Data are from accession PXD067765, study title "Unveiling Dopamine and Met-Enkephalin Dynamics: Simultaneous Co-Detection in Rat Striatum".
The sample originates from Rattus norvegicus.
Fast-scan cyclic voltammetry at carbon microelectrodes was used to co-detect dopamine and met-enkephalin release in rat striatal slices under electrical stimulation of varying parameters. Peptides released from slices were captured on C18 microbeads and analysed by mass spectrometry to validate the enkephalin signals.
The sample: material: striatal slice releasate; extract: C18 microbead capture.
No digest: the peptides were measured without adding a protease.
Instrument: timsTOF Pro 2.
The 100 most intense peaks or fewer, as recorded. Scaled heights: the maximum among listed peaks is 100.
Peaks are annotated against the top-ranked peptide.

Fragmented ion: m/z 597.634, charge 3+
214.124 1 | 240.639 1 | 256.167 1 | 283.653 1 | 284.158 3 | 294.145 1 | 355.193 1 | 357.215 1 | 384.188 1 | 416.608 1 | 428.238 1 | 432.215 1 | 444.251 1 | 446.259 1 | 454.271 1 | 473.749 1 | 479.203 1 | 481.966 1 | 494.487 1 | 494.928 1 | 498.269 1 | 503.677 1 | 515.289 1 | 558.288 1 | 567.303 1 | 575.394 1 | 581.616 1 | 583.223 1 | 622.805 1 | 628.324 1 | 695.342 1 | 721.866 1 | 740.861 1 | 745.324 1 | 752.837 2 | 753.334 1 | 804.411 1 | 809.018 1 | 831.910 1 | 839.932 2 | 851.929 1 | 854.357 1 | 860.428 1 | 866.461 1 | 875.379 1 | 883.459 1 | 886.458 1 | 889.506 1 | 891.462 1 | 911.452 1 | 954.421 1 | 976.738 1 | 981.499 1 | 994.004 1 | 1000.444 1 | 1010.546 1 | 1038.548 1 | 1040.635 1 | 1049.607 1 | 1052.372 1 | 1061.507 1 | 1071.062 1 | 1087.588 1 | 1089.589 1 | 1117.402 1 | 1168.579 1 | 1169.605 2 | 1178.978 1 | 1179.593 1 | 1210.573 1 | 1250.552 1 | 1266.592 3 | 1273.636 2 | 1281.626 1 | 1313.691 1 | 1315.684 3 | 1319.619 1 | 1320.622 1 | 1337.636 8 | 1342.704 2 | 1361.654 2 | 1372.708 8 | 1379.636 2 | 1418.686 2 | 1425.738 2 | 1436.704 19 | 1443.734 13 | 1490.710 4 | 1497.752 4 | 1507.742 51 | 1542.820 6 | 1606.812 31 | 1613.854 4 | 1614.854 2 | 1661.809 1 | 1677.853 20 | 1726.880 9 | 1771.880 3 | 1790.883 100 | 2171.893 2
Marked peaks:
mz,ion
284.158,b3
294.145,y2
355.193,b4
740.861,b14-NH3++
1010.546,a10
1038.548,b10
1266.592,y10
1273.636,y11-CH4SO
1319.619,y11-H2O
1320.622,y11-H2O M+1
1337.636,y11
1372.708,y12-CH4SO
1418.686,y12-H2O
1436.704,y12
1443.734,y13-CH4SO
1490.710,y13-NH3
1497.752,b14
1507.742,y13
1542.820,y14-CH4SO
1606.812,y14
1613.854,y15-CH4SO
1614.854,y15-CH4SO M+1
1677.853,y15
1790.883,p
Peptide call: [Acetyl]-AAVAVAVREESRSEM[Oxidation]K
P(correct): 0.99
PTMs: acetylation on the N-terminus and oxidation on M15; Cleavages seen: 8 of 15; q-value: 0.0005; Protein: Translation initiation factor eIF2B subunit delta (Eif2b4, Q63186); Position in protein: 2-17; Precursor neutral mass: 1789.880 Da; Order not fixed by the main ion series: V7-E10, S11-E14, M15-K16